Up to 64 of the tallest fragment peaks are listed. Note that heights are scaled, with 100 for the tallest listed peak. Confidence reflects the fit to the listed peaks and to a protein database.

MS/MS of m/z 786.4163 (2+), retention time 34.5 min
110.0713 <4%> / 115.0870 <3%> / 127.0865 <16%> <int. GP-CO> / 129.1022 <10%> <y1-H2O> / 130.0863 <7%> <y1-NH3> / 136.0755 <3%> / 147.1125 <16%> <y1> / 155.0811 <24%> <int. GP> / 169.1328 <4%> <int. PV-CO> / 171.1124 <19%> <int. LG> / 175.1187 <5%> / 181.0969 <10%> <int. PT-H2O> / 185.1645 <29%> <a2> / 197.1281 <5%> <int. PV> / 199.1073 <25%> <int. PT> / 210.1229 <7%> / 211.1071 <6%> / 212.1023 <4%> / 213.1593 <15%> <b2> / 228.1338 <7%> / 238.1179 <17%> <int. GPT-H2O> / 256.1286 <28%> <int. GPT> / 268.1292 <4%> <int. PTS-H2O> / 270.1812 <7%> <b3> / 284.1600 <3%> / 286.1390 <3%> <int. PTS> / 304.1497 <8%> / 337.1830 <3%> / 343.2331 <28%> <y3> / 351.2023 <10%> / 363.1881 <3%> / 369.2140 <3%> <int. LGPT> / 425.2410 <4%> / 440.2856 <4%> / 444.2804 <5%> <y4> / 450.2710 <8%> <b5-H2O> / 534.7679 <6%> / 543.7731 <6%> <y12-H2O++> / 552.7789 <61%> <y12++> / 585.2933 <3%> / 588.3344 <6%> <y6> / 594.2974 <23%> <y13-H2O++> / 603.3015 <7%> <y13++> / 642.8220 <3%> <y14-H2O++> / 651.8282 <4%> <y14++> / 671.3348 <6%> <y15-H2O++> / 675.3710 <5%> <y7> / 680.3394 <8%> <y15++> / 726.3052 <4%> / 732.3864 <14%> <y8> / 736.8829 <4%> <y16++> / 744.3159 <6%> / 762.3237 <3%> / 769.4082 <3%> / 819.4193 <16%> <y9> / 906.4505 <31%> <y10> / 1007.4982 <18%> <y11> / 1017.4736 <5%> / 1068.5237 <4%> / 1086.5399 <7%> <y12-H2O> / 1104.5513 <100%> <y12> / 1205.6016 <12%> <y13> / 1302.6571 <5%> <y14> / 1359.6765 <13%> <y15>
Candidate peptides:
1) VLGPTPTSSGSGSTPVK (prob. 99%)
Modified residues: none | Monoisotopic mass: 1570.8203 Da | Matched intensity: 85% | Bonds covered: 14 of 16 | Protein's organism: Drosophila melanogaster | Measured neutral mass: 1570.818 Da | Order not fixed by the main ion series: G12-S13, P15-V16

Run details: Sampled organism(s): Drosophila melanogaster. Peptides were produced with trypsin as the protease. Instrument and fragmentation method: Q Exactive, HCD.